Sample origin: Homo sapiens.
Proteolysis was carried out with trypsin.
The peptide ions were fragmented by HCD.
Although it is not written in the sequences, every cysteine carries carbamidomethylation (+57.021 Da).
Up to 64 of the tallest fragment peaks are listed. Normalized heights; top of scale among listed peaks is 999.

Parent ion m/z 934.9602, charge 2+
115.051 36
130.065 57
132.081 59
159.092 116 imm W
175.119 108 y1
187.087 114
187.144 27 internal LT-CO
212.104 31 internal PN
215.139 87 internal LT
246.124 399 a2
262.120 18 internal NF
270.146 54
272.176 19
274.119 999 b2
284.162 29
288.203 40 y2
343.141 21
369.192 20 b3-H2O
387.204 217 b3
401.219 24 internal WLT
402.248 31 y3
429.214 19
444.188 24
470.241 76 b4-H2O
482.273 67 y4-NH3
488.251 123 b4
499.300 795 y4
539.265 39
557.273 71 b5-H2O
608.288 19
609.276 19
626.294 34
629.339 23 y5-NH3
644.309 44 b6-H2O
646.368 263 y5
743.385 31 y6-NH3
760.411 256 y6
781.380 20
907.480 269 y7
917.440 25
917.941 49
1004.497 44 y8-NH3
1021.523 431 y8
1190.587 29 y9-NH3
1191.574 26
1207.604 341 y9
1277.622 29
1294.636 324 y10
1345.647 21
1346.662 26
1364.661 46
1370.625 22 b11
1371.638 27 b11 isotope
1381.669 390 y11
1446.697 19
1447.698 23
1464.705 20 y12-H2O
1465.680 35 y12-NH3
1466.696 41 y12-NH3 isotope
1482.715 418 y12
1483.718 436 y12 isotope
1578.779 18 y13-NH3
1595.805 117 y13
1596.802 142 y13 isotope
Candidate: SWLTSSWNFNFPNIR [0.99]
PTMs: none
Chemical formula: C88H121N23O23
Monoisotopic mass: 1867.9006 Da
Error: +2.8 ppm
Matched intensity: 89%
Cleavages seen: 13 of 14
Organism: Homo sapiens
Stretches of unproven order: S1-W2